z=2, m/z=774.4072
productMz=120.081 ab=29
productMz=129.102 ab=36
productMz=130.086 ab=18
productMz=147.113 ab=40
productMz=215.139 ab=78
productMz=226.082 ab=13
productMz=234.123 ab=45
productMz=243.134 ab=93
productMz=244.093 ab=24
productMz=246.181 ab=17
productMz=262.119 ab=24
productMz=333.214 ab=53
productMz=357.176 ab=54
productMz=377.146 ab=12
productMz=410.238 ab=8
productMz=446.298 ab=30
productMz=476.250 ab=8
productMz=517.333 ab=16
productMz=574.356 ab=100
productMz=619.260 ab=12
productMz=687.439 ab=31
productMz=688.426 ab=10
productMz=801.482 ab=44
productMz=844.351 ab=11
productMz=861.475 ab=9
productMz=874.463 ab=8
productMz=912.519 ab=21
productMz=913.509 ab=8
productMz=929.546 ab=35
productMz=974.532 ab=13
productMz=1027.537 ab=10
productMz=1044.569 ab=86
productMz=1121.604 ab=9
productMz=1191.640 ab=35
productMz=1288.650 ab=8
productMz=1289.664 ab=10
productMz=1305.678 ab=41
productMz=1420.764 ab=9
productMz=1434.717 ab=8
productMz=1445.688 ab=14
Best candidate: IENFN[Deamidated]QNIGALSVK
ID confidence: high, 98%
Mods: deamidation on N5; Formula: C68H110N18O23; Monoisotopic mass: 1546.7991 Da; Bond coverage: 13 of 13; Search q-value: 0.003
Fragment ions: 147.11 [y1], 246.18 [y2], 333.21 [y3], 446.30 [y4], 517.33 [y5], 574.36 [y6], 687.44 [y7], 801.48 [y8], 929.55 [y9], 1044.57 [y10], 1191.64 [y11], 1305.68 [y12], 1434.72 [y13], 243.13 [b2], 357.18 [b3], 129.10 [y1-H2O], 130.09 [y1-NH3], 912.52 [y9-NH3], 1027.54 [y10-NH3], 1288.65 [y12-NH3], 844.35 [b7-NH3], 215.14 [a2], 226.08 [internal-EN-H2O], 234.12 [internal-NF-CO], 244.09 [internal-EN], 262.12 [internal-NF], 377.15 [internal-NFN[Deamidated]], 120.08 [immonium F], 1289.66 [y12-NH3 isotope]

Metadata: Digestion protease: trypsin. Source instrument: Q Exactive HF.